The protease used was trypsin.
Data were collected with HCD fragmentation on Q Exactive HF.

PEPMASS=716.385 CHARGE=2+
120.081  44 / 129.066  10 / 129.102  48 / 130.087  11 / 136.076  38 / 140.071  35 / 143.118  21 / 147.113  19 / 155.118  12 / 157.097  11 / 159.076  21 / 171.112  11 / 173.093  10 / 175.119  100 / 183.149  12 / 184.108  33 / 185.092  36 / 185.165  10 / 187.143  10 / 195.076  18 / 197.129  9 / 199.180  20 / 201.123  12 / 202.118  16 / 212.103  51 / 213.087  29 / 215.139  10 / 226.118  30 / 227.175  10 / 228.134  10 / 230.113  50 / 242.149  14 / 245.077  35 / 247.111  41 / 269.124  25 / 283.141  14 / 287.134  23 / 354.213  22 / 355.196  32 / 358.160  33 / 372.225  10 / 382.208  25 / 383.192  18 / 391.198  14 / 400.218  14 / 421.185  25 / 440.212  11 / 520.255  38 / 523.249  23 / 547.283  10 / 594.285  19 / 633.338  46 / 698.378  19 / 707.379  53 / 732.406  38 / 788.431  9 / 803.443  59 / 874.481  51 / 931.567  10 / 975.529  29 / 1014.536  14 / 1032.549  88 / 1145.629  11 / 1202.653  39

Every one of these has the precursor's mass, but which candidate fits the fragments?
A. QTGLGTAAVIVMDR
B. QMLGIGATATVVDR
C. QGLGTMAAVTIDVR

(A)
A count of matched b and y ions gives 14 for A, 1 for B and 2 for C.

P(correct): 0.99
Annotated peaks:
y1	175.119
y10	1032.549
y7	803.443
parent-H2O 2+	707.379
y8	874.481
b2-H2O	212.103
b2	230.113
y5	633.338
y12	1202.653
y4	520.255
y6	732.406
y9	975.529
b2-NH3	213.087
y3	421.185
b3-H2O	269.124
b4-H2O	382.208
b3	287.134
TG internal	159.076
GL-CO internal	143.118
b4-NH3	383.192
a2	202.118
y10-H2O	1014.536
b4	400.218
AAV internal	242.149
y11	1145.629
GL internal	171.112
b5-NH3	440.212
TA internal	173.093
GLG internal	228.134
a4	372.225